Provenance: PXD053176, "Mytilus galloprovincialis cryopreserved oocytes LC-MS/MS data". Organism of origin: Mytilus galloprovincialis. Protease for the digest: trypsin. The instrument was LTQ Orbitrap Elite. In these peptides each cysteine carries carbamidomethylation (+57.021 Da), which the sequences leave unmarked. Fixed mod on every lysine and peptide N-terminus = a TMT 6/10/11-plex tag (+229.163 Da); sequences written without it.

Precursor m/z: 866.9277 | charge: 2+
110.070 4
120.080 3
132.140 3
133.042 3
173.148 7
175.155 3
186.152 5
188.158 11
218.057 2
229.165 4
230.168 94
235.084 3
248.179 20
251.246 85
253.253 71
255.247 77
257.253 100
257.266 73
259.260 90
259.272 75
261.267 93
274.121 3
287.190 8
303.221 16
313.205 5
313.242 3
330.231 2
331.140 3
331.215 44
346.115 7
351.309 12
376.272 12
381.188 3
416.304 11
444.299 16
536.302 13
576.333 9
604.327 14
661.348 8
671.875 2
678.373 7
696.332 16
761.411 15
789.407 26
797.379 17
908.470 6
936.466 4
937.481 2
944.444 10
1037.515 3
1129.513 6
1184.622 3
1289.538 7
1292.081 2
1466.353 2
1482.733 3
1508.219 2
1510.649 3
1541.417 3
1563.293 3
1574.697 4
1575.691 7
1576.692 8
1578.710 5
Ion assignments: 120.080 -> Imm-F; 133.042 -> Imm-C(cam); 230.168 -> tag ion; 303.221 -> a(1); 331.215 -> b(1); 376.272 -> y(1); 416.304 -> a(2); 444.299 -> b(2); 536.302 -> y(2); 576.333 -> a(3); 604.327 -> b(3); 661.348 -> b(4); 696.332 -> y(3); 761.411 -> a(5); 789.407 -> b(5); 797.379 -> y(4); 936.466 -> b(6); 944.444 -> y(5); 1037.515 -> b(7); 1129.513 -> y(7)
Peptide: TICGQFTCCK
Estimated confidence: 0.99
PTMs: only the fixed ones | Matched intensity: 29%